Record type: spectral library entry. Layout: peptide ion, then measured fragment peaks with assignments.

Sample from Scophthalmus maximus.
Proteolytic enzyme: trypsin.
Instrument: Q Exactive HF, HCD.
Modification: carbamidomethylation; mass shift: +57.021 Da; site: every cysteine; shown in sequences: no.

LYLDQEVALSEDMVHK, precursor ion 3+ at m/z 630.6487
110.07 67 H immonium
129.10 75 y1-H2O
136.08 830 Y immonium
147.11 89 y1
157.13 45 internal-AL-CO
173.13 320 internal-LS-CO
175.12 52
180.10 72
185.13 42 internal-AL
201.12 249 internal-LS
229.12 65 internal-LD
244.09 108 internal-DQ
249.16 999 a2
258.11 76 internal-QE
261.13 73
266.16 62 y2-H2O
270.15 83
277.15 421 b2
284.17 235 y2
288.16 93
340.15 43
347.17 64
357.18 138 internal-LDQ
373.14 166 internal-DQE
383.24 59 y3
411.19 49
423.19 87 y7 2+
462.19 42
472.20 93 internal-DQEV
479.74 40 y8 2+
486.22 149 internal-LDQE
514.28 58 y4
543.24 61
575.28 110
585.29 69
649.28 47
656.32 101
674.35 98
675.35 46
684.34 49 y12-H2O 2+
684.83 85 y12-NH3 2+
693.35 47 y12 2+
724.36 76
748.35 45
750.85 111 y13 2+
758.35 160 y6
762.37 118 b6
803.39 73
807.39 172 y14 2+
827.38 54 y7-H2O
845.38 644 y7
860.41 394
883.41 44
888.93 52 y15 2+
889.43 81 y15 2+ 13C
932.49 69
958.47 332 y8
973.49 107
1000.51 160
1011.49 47 y9-H2O
1029.50 602 y9
1060.53 234
1128.57 208 y10
1257.62 105 y11
Confidence in the match: confident, 99%

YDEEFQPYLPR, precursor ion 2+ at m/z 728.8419
110.07 105
120.08 148 F immonium
129.10 60
130.09 34
136.08 421 Y immonium
147.11 57
156.08 170
159.09 79
175.12 87 y1
226.12 55 internal-QP
233.09 52
245.08 78 internal-DE
251.10 119 a2
255.15 39 y2-NH3
259.09 75 internal-EE
262.15 136
272.17 255 y2
276.13 62 internal-FQ
279.10 238 b2
338.18 33
374.12 96 internal-DEE
385.26 61 y3
406.16 36 internal-EEF
408.14 114 b3
519.18 40 b4-H2O
521.19 37 internal-DEEF
537.18 132 b4
623.31 41
624.32 42
645.37 999 y5
654.81 77
682.32 40
684.26 39 b5
719.36 38
719.87 60
720.38 51
723.39 41
755.42 33
756.41 54 y6-NH3
764.40 38
773.43 272 y6
789.42 33
801.84 51
851.43 43
852.43 59
853.43 61
858.38 42
860.46 46
920.50 356 y7
969.43 42
970.43 92
982.52 42
1038.51 38
1039.51 103
1049.55 144 y8
1050.54 58
1083.52 59
1178.58 145 y9
1179.60 80
1188.64 40
1211.58 39
1273.73 43
1293.61 114 y10
1301.72 77
Confidence in the match: confident, 99%

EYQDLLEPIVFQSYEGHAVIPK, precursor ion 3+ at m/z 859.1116
110.07 131 H immonium
120.08 401 F immonium
129.10 253 y1-H2O
136.08 359 Y immonium
147.11 231 y1
159.09 133
175.12 153
183.15 196 internal-PI-CO
201.12 164 internal-DL-CO
211.14 283 internal-PI
229.12 125 internal-DL
243.13 168 internal-LE
244.09 285 internal-QD
244.17 978 y2
247.11 241
263.07 207
265.12 350 a2
275.10 190 b2-H2O
292.13 117 internal-YQ
310.21 178 internal-PIV
357.18 156 internal-QDL
357.25 145 y3
389.11 131
403.16 299 b3-H2O
488.18 190
518.19 652 b4-H2O
536.20 152 b4
621.29 114
631.27 178 b5-H2O
731.38 114
738.40 119
744.39 267
745.37 308
746.35 169
775.41 177
795.41 123
805.36 131
842.96 696 y15 2+
843.46 791 y15 2+ 13C
846.46 139
850.95 124
898.49 117 y16-H2O 2+
898.97 140 y16-NH3 2+
907.48 150 y16 2+
916.52 999
935.00 113
935.51 204
964.51 194
1013.54 145 y9
1029.61 551
1100.58 278 y10
1105.58 201
1132.54 132
1215.69 735
1228.63 205 y11
1314.75 166
1348.69 117
1375.69 462 y12
1441.77 200
1442.76 214
1474.78 145 y13
1475.77 149 b12
1684.93 239 y15
1685.91 183
Confidence in the match: confident, 99%

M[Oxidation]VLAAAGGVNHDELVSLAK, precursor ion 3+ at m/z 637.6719
110.07 47 H immonium
120.08 37
127.09 33
129.10 125 y1-H2O
130.03 36
130.09 59 y1-NH3
136.08 35
147.11 178 y1
155.12 213
157.13 29 internal-LA-CO
171.15 47
183.11 35 b2-CH4SO
185.13 61 internal-LA
199.14 55
200.10 27 internal-AAG
200.14 40 y2-H2O
201.12 31 y2-NH3
218.15 178 y2
219.12 999 a2
247.11 438 b2
256.17 57 internal-LAA
268.17 53
294.18 33
296.20 72 b3-CH4SO
331.24 44 y3
360.20 353 b3
418.27 136 y4
431.23 54 b4
506.28 35 y9 2+
517.33 31 y5
563.30 56 y10 2+
591.99 117
616.34 157 prec-CH4SO 3+
630.42 31 y6
632.33 31
641.34 55 y12 2+
657.36 32
658.83 29
669.85 204 y13 2+
673.36 48
696.86 29 y14-NH3 2+
705.37 320 y14 2+
732.38 41 y15-NH3 2+
740.89 372 y15 2+
759.47 38
767.90 56 y16-NH3 2+
776.41 619 y16 2+
824.45 58 y17-NH3 2+
832.95 628 y17 2+
874.49 88 y8
882.49 66 y18 2+
887.48 74
978.49 56
1011.55 83 y9
1035.48 45
1077.56 58
1125.59 124 y10
1134.55 37
1148.57 32
1247.64 43
1281.69 31 y12
1334.68 53
1338.72 55
1409.74 27 y14
Confidence in the match: confident, 99%

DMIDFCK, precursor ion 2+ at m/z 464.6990
110.07 58
120.08 238 F immonium
129.10 89 y1-H2O
130.09 45 y1-NH3
133.04 112 C(cam) immonium
136.08 53
143.12 27
147.11 97 y1
153.07 58
157.13 23
159.06 17
159.09 16
159.11 22
165.10 36
171.08 733
175.12 39
187.15 19
199.18 30
201.07 16
201.12 27 internal-ID-CO
217.14 43
219.08 999 a2
219.15 41
225.97 21
229.06 59 b2-H2O
229.12 46 internal-ID
235.11 26 internal-DF-CO
244.17 24
247.08 305 b2
263.10 28 internal-DF
280.13 16
289.13 44 y2-H2O
290.12 22 y2-NH3
307.14 361 y2
308.11 64 internal-FC
359.19 29
360.16 19 b3
363.20 17
373.22 28
376.19 37 internal-IDF
377.70 18
393.21 23
423.13 48 internal-DFC
427.26 27
454.21 310 y3
504.26 32
508.22 15
521.25 17
536.22 26 internal-IDFC
552.21 18
569.24 589 y4
573.28 24
573.78 15
586.36 26
610.84 16
617.34 29
646.82 16
647.32 19
668.31 24
682.32 729 y5
702.38 44
708.44 18
754.41 17
813.36 18 y6
Confidence in the match: confident, 99%

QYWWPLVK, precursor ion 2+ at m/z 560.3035
110.07 23
120.08 64
129.10 131 y1-H2O
130.07 95
130.09 143 y1-NH3
132.08 33
136.08 145 Y immonium
147.11 307 y1
159.08 21
159.09 999 W immonium
170.06 29
173.13 38
175.12 41
183.15 51 internal-PL-CO
187.09 121
201.12 23
211.14 132 internal-PL
214.10 37
219.11 33
228.17 41 y2-H2O
246.12 157
246.18 266 y2
247.11 302
264.13 323 a2
274.12 150 b2-H2O
275.10 29 b2-NH3
292.13 89 b2
310.21 130 internal-PLV
345.17 45 internal-WW-CO
350.15 25 internal-YW
356.14 21
358.17 138
359.27 60 y3
372.17 61
373.17 76 internal-WW
397.22 41 internal-WPL
406.23 20 y6-NH3 2+
414.74 28 y6 2+
433.19 36
456.32 958 y4
460.20 90 b3-H2O
461.18 113 b3-NH3
478.20 44 b3
480.26 49
496.29 56 internal-WPLV
518.20 46
551.30 459 prec-H2O 2+
572.78 22
595.29 58
614.27 40
618.28 49
619.27 50
624.39 68
625.38 49
642.40 423 y5
646.27 152 b4-H2O
682.38 51
703.34 43
767.86 37
795.41 29
828.48 308 y6
856.41 172 b6-H2O
955.49 40 b7-H2O
991.55 51 y7
Confidence in the match: confident, 99%